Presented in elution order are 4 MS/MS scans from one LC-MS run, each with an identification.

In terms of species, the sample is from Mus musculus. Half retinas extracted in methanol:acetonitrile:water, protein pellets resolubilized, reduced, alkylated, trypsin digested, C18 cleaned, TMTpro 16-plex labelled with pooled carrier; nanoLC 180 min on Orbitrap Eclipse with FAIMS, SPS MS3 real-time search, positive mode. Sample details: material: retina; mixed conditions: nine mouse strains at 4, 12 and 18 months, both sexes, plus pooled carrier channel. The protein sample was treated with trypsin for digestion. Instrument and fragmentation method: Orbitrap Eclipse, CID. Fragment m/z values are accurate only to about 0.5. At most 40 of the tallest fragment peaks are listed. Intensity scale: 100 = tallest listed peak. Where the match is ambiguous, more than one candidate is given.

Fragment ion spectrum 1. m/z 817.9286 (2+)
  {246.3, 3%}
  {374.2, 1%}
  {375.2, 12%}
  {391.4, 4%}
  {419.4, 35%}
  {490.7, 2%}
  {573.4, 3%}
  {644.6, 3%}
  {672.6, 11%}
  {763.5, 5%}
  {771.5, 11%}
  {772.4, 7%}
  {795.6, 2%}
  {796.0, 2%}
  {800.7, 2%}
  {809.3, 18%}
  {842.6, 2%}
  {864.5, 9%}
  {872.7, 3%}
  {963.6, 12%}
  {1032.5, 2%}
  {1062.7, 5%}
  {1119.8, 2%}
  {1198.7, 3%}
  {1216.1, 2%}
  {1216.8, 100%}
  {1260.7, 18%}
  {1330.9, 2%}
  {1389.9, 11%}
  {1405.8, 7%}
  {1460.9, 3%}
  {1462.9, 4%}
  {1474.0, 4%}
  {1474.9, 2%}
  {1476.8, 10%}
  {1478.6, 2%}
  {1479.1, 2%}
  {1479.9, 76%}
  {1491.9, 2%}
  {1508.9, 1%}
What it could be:
1) [+304.2071]-NPGVVTC[+57.0215]LDEAR (0.99)
Elemental formula: C62[13C]7H116N18[15N]2O23S
Precursor mass error: +0.5 ppm
Ions assigned: y11 (1216.8), b1 (419.4), b9 (1260.7), precursor-H2O²⁺ (809.3), y8 (963.6), y3 (375.2), b5 (771.5), b10 (1389.9), b4 (672.6), y7 (864.5), b5 isotope (772.4), y9 (1062.7), y6 (763.5), a1 (391.4), a4 (644.6), y2 (246.3), b6 (872.7), y11-H2O (1198.7), b3 (573.4), b11 (1460.9), y10 (1119.8)

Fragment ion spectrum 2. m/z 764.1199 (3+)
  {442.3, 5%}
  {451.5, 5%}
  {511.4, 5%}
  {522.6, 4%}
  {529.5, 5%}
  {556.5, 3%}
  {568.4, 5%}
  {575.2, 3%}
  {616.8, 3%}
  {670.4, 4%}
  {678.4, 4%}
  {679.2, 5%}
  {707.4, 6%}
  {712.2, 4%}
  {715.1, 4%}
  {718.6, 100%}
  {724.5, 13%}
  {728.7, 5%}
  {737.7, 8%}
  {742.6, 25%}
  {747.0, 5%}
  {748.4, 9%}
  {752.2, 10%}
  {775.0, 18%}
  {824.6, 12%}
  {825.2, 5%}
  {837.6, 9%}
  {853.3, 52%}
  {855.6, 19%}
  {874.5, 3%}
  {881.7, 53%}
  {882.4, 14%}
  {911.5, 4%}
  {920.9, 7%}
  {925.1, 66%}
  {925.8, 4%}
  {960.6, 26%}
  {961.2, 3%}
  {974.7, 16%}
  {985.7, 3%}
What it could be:
1) GVTIASGGVLPNIHPELLAK[+304.2071] (0.99)
Elemental formula: C98[13C]7H177N25[15N]2O29
Precursor mass error: -0.1 ppm
Ions assigned: y10²⁺ (718.6), y15²⁺ (925.1), y14²⁺ (881.7), y13²⁺ (853.3), y16²⁺ (960.6), b9 (742.6), b10 (855.6), y11²⁺ (775.0), y6 (974.7), b9-H2O (724.5), y12²⁺ (824.6), b10-H2O (837.6), b6-H2O (511.4), y1 (451.5), b6 (529.5), b5 (442.3), y2 (522.6), y7²⁺ (556.5)

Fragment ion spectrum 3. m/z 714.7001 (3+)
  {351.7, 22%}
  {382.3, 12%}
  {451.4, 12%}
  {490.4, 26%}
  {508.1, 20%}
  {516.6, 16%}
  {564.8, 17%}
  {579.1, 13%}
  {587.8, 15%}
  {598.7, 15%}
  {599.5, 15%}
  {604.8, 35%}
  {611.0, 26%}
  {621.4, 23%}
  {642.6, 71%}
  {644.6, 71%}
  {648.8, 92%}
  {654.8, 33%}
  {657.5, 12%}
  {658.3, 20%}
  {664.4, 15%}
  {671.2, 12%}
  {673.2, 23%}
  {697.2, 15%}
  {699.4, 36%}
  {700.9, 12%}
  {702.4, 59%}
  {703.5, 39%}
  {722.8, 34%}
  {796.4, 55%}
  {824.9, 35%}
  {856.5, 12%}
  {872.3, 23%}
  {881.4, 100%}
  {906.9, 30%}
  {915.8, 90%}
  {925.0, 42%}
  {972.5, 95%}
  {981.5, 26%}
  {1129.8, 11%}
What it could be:
1) [+304.2071]-ANPDPNTC[+57.0215]LGVFGLSLY (0.90)
Elemental formula: C90[13C]7H149N21[15N]2O29S
Precursor mass error: -0.1 ppm
Ions assigned: b14²⁺ (881.4), b15-H2O²⁺ (915.8), b9²⁺ (644.6), b4 (702.4), y6 (699.4), b11²⁺ (722.8), b16²⁺ (981.5), b2 (490.4), b10²⁺ (673.2), b14-H2O²⁺ (872.3), b4²⁺ (351.7), b8²⁺ (587.8), y3 (382.3)

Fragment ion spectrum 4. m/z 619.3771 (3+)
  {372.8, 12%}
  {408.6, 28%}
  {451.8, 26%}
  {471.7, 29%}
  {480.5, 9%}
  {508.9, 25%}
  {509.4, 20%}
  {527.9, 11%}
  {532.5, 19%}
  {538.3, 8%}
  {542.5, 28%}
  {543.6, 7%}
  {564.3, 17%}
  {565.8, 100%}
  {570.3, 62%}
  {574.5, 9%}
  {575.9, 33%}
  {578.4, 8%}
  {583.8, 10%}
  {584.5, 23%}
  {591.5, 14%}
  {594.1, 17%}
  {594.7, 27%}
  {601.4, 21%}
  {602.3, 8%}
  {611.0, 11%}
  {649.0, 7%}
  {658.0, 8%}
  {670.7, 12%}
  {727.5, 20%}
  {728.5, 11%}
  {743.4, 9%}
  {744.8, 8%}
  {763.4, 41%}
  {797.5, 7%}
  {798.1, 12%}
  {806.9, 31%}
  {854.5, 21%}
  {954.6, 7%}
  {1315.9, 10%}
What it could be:
1) [+304.2071]-VAVLGASGGIGQPLSLL (0.90)
Elemental formula: C78[13C]7H147N19[15N]2O24
Precursor mass error: -0.5 ppm
Ions assigned: b10²⁺ (565.8), b14²⁺ (763.4), b15²⁺ (806.9), y5 (542.5), b6²⁺ (408.6), b9²⁺ (508.9), y7 (727.5), b11²⁺ (594.1), y6 (670.7), y7 isotope (728.5), b3 (574.5), b8²⁺ (480.5), b12²⁺ (658.0), b5 (744.8), y5 isotope (543.6), b12-H2O²⁺ (649.0), y10 (954.6)